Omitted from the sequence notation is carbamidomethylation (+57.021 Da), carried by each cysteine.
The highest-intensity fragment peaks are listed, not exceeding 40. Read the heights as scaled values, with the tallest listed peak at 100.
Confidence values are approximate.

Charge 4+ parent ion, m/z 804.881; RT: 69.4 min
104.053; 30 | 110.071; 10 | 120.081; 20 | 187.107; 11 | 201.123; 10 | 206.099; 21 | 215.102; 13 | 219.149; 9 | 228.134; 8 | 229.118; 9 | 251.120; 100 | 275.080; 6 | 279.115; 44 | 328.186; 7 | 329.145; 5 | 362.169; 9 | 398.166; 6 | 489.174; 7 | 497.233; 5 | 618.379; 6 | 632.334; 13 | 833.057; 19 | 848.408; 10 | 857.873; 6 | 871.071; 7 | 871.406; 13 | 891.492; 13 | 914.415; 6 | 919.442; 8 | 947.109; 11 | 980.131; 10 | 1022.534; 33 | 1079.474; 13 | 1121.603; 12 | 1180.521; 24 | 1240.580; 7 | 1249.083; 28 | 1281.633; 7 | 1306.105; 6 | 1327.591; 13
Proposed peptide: MFVDLNPDTDKIIYSHFTCATDTENIR
Confidence: 0.90
Modifications: only the fixed ones
Chemical formula: C140H214N36O47S2
Explained intensity: 77%
Backbone bonds with an ion: 12 of 26
Source protein: Guanine nucleotide-binding protein subunit alpha (LOC116288167, A0A6P8H5S7)
Order not fixed by the main ion series: M1-F2, D4-L5, P7-I12, Y14-H16, T21-D22, T23-R27
Annotation: 104.053 imm. M, 110.071 imm. H, 120.081 imm. F, 187.107 int VD-CO, 201.123 int DL-CO, 215.102 int VD, 228.134 int LN, 229.118 int DL, 251.120 a2, 279.115 b2, 328.186 int VDL, 362.169 int FVD, 632.334 y5, 833.057 y21+++, 848.408 y7, 857.873 y14++, 871.071 y22+++, 871.406 y22+++ isotope, 914.415 y15++, 919.442 y8, 947.109 y24+++, 980.131 y25+++, 1079.474 y9, 1180.521 y10, 1249.083 y21++, 1306.105 y22++, 1327.591 y11

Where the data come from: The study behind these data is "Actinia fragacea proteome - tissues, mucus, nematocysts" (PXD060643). Species of origin: Actinia fragacea. Conditions of this sample: material: nematocysts; extract: SDT buffer protein extract, trypsin digest. Digest: trypsin. The peptides were measured on Q Exactive HF.